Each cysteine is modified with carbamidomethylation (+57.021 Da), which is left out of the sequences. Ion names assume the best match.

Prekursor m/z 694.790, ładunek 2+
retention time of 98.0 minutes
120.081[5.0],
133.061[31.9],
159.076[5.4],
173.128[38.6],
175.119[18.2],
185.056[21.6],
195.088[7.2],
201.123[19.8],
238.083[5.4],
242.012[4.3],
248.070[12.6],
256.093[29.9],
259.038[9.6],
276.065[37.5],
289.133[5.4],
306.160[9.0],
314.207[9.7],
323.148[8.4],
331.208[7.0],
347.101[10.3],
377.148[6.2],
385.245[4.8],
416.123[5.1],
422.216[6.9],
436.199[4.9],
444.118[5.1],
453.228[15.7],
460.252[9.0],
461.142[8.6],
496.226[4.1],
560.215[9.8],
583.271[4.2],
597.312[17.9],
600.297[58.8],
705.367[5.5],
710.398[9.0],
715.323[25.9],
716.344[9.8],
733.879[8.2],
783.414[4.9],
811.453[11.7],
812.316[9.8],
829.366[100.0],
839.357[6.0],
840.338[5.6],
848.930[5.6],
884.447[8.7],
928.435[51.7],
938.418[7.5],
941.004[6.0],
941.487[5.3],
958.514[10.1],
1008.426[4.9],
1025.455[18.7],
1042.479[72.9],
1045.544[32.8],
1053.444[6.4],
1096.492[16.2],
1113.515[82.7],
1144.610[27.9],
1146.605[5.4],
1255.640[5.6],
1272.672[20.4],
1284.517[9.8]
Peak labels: 120.081: F immonium | 175.119: y1 | 248.070: a2 | 276.065: b2 | 289.133: y2-NH3 | 306.160: y2 | 347.101: b3 | 377.148: internal-NDF | 436.199: y3-NH3 | 444.118: b4-NH3 | 453.228: y3 | 461.142: b4 | 560.215: b5 | 583.271: y4-NH3 | 600.297: y4 | 715.323: y5 | 829.366: y6 | 928.435: y7 | 1025.455: y8-NH3 | 1042.479: y8 | 1096.492: y9-NH3 | 1113.515: y9
Best candidate: DCANVNDFFMR
Confidence: confident, 99%
Calculated mass: 1387.5649 Da
Cleavages seen: 9 of 10
From protein: Serine/threonine-protein kinase RIO1 (RIOK1, Q9BRS2)
Residues: 360-370
Neutral mass: 1387.565 Da
Order not fixed by the main ion series: D1-C2
Apparently also in the isolation window: SLLAMVGHQVSFTLHEGVR (3+, m/z 694.37): 201.123: b2 | 314.207: b3 | 331.208: y3 | 385.245: b4 | 460.252: y4 | 597.312: y5 | 710.398: y6 | 958.514: y8 | 1045.544: y9 | 1144.610: y10 | 1272.672: y11

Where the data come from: Material from Homo sapiens was analysed. Sample conditions: strain: HepG2; material: cell lysate; extract: anti-Flag pull-down; time: 24 h after adenovirus. Proteolysis: trypsin. Instrument: Orbitrap Fusion (fragmentation by HCD).